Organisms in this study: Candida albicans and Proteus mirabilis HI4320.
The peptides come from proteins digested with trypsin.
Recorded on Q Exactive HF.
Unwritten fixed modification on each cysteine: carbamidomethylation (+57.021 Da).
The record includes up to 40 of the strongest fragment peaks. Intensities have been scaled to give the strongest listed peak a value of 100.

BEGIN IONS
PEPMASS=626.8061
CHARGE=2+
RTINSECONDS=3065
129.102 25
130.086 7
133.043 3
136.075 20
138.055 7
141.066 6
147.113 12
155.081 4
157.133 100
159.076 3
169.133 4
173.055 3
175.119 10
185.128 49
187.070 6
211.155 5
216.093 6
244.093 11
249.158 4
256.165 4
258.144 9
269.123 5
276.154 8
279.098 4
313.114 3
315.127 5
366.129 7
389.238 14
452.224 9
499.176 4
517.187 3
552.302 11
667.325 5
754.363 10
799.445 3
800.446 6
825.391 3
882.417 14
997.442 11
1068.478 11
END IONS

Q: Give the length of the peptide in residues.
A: Residues: 12.

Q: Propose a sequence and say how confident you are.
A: ALADGASDYLEK
Estimated probability: 99%

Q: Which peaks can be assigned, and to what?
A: 147.113 is y1, 276.154 is y2, 389.238 is y3, 552.302 is y4, 667.325 is y5, 754.363 is y6, 825.391 is y7, 882.417 is y8, 997.442 is y9, 1068.478 is y10, 185.128 is b2, 256.165 is b3, 129.102 is y1-H2O, 130.086 is y1-NH3, 258.144 is y2-H2O, 157.133 is a2, 141.066 is internal AS-H2O, 159.076 is internal AS, 173.055 is internal DG, 187.070 is internal AD, 244.093 is internal ADG, 279.098 is internal DY, 315.127 is internal ADGA, 366.129 is internal SDY, 136.075 is imm. Y